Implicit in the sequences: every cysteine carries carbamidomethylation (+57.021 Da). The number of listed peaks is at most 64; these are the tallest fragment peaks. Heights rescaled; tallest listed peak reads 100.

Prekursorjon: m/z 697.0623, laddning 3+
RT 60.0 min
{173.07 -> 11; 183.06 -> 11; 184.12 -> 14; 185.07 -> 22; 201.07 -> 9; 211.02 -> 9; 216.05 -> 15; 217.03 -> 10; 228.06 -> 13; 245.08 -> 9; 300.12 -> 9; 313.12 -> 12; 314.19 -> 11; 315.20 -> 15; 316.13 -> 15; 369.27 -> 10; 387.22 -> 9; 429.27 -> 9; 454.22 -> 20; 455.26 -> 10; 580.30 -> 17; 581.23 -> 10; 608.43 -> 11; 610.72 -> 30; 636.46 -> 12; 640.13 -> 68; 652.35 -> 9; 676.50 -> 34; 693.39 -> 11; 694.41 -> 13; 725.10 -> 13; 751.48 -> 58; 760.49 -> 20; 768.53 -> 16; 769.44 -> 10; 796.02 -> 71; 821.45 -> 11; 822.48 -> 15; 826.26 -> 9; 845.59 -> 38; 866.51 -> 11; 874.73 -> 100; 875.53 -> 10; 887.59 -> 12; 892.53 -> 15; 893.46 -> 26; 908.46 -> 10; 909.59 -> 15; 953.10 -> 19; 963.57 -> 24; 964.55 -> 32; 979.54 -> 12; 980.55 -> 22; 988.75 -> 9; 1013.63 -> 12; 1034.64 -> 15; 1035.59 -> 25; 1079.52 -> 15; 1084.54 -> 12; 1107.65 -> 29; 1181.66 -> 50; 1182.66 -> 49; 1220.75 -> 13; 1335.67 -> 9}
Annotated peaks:
y1 or b2	185.07
y3	369.27
y5-NH3	580.30
y11^2+	610.72
y13^2+	725.10
y7	751.48
y14^2+	760.49
y15^2+	796.02
y16^2+	845.59
y8	887.59
y17^2+	909.59
y18^2+ or b19^2+	953.10
b10-H2O	964.55
y19^2+	988.75
y10	1107.65
y11	1220.75
y12	1335.67
Best candidate: IASQVAALDLGYK[+8.0142]PGVEAIR[+10.0083] - 99%
PTMs: a heavy SILAC label on K13 and a heavy SILAC label on R20; Precursor mass error: -2.3 ppm; Bonds covered: 12 of 19; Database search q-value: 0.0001; Source protein: NADH-ubiquinone oxidoreductase 75 kDa subunit, mitochondrial (NDUFS1, P28331); Species: Homo sapiens; Measured neutral mass: 2088.165 Da

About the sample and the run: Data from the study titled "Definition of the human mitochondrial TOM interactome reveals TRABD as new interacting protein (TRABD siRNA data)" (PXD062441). Biological source: Homo sapiens. Sample conditions: strain: HEK293 Flp-In T-REx; material: whole cell lysate; medium: SILAC DMEM high glucose with 10% dialyzed FBS; time: 72 h after siRNA transfection; silac mix: TRABD siRNA versus non-targeting siRNA. Digestion: trypsin. Instrument: Orbitrap Ascend; fragmentation: HCD. Fragments were measured at unit resolution, so match them within 0.5 m/z.